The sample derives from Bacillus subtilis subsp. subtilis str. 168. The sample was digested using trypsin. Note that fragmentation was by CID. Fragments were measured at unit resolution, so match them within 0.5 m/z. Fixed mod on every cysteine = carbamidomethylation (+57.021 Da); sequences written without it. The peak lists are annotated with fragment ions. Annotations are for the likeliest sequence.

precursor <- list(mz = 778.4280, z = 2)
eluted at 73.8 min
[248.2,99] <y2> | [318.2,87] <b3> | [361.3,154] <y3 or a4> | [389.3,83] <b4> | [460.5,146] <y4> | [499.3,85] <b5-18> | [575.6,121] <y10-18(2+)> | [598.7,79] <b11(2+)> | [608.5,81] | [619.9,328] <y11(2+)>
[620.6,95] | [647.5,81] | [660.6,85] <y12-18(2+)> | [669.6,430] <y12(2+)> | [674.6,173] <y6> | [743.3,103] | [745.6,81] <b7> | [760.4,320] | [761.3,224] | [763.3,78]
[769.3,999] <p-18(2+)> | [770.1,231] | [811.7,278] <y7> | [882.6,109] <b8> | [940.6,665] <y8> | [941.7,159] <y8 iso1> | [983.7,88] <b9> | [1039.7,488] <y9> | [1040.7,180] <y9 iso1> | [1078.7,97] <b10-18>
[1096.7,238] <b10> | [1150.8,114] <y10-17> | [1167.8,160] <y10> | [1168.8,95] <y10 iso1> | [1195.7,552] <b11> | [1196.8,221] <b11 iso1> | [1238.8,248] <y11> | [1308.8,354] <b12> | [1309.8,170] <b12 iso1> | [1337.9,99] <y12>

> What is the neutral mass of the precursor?
Using (m/z − 1.00728) × 2, the mass is 1554.841 Da.

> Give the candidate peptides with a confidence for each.
SMVAQVEHTIVITK (very high, 99%)

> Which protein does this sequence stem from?
Methionine aminopeptidase 2 (mapB, O34484), residues 227 to 240.

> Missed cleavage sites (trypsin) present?
Missed sites: 0.